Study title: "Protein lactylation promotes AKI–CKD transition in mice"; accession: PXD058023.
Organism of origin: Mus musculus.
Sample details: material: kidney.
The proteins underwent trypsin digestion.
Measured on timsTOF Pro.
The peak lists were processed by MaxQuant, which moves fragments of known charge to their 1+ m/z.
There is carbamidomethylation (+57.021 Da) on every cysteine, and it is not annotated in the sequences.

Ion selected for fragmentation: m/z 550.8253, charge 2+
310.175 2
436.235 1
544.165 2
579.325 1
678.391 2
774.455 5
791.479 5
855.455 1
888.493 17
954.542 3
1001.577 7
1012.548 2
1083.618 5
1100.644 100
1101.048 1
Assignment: VINHK[hydroxyisobutyryl]LYK
Match confidence: fairly high
Other possibilities: none
Modified residues: hydroxyisobutyrylation on K5; Calculated monoisotopic mass: 1099.6390 Da; Cleavages seen: 6 of 7; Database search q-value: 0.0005; Protein match: Trifunctional purine biosynthetic protein adenosine-3 (Gart, Q64737); Observed mass: 1099.636 Da
Explained peaks: 310.175 = y2; 436.235 = y6-NH3^2+; 579.325 = internal-INHK[hydroxyisobutyryl]; 678.391 = b5; 774.455 = y5; 791.479 = b6; 888.493 = y6; 954.542 = b7; 1001.577 = y7; 1100.644 = precursor